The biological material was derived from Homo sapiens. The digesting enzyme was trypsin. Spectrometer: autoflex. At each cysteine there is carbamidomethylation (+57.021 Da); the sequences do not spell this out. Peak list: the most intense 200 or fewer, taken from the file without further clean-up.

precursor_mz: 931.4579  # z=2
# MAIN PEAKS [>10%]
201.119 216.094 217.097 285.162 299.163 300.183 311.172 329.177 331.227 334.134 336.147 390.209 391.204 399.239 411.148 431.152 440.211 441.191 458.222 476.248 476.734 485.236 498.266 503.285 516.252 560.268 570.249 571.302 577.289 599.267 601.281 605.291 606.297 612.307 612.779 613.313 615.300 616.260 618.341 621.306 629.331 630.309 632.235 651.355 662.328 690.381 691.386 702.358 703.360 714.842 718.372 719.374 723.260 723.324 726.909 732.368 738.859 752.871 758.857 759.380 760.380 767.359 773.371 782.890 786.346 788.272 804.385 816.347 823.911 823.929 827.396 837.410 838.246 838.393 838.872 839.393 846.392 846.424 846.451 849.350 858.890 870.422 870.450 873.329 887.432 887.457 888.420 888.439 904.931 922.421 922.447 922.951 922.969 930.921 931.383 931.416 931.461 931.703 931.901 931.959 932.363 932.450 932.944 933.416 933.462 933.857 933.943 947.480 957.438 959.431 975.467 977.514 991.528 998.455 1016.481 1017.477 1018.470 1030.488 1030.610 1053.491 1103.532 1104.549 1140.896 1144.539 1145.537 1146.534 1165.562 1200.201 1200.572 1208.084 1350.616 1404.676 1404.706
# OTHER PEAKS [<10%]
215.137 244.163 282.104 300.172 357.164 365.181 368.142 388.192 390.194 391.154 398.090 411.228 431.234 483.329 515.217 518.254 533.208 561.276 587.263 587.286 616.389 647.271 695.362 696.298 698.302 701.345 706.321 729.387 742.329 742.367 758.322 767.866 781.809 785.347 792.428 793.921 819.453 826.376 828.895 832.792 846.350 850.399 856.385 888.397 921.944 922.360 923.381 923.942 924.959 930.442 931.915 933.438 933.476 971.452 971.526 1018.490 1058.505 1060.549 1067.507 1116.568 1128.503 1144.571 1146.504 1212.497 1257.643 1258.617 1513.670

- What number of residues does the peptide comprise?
  16 residues long.

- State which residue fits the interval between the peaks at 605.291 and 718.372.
  Delta = 113.081; match: leucine or isoleucine (L/I) (residue mass 113.084).

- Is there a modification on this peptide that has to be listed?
  No, nothing to report.

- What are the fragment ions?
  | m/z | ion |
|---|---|
| 411.228 | y4 |
| 498.266 | y5 |
| 612.307 | y6 |
| 759.380 | y7 |
| 887.432 | y8 |
| 1016.481 | y9 |
| 1144.539 | y10 |
| 1404.676 | y12 |
| 767.359 | y13²⁺ |
| 823.911 | y14²⁺ |
| 216.094 | b2 |
| 329.177 | b3 |
| 458.222 | b4 |
| 605.291 | b5 |
| 718.372 | b6 |
| 846.424 | b7 |
| 975.467 | b8 |
| 1103.532 | b9 |
| 870.422 | y8-NH3 |
| 998.455 | y9-H2O |
| 758.857 | y13-NH3²⁺ |
| 311.172 | b3-H2O |
| 440.211 | b4-H2O |
| 441.191 | b4-NH3 |
| 587.286 | b5-H2O |
| 701.345 | b6-NH3 |
| 690.381 | a6 |
| 947.480 | a8 |
| 922.447 | precursor-H2O²⁺ |
| 503.285 | internal-LEFL |
| 518.254 | internal-EFLQ |
| 606.297 | b5 iso1 |
| 613.313 | y6 iso1 |
| 691.386 | a6 iso1 |
| 719.374 | b6 iso1 |
| 760.380 | y7 iso1 |
| 767.866 | y13²⁺ iso1 |
| 922.951 | precursor-H2O²⁺ iso1 |
| 1017.477 | y9 iso1 |
| 1145.537 | y10 iso1 |
| 1146.534 | y10 iso2 |

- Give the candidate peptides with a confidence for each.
  TNLEFLQEQFNSIAAH
Match confidence: very high, 99%